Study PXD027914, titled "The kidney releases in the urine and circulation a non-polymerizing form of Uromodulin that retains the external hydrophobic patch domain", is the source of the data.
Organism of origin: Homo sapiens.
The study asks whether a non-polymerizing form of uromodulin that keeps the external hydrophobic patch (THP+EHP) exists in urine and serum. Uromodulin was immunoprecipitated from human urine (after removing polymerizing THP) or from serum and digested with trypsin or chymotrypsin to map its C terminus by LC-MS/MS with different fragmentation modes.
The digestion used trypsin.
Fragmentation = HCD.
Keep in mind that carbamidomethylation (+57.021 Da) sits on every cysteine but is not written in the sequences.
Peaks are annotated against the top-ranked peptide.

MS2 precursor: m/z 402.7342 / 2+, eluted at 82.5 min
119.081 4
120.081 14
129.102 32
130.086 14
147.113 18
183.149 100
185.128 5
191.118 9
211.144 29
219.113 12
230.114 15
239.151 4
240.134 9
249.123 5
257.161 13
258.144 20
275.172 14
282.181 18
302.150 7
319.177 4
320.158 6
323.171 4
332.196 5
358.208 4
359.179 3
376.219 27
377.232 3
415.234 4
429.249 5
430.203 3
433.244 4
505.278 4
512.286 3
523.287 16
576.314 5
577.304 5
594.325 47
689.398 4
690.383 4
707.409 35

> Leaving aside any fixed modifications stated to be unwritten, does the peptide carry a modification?
No reportable modification.

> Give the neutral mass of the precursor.
Computed: 803.454 Da. Method: (m/z − 1.00728) × 2.

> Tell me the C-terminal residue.
K, that is, lysine.

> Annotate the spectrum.
147.11: y1 +K; 275.17: y2 +Q; 376.22: y3 +T; 523.29: y4 +F; 594.33: y5 +A; 707.41: y6 +L; 211.14: b2 +PL; 282.18: b3 +A; 429.25: b4 +F; 129.10: y1-H2O; 130.09: y1-NH3; 257.16: y2-H2O; 258.14: y2-NH3; 358.21: y3-H2O; 505.28: y4-H2O; 576.31: y5-H2O; 689.40: y6-H2O; 690.38: y6-NH3; 512.29: b5-H2O; 183.15: a2; 185.13: internal LA; 191.12: internal AF-CO; 219.11: internal AF; 230.11: internal TQ; 249.12: internal FT; 302.15: internal AFT-H2O; 320.16: internal AFT; 332.20: internal LAF; 433.24: internal LAFT; 120.08: immonium F

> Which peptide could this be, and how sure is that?
PLAFTQK (firm, 99%)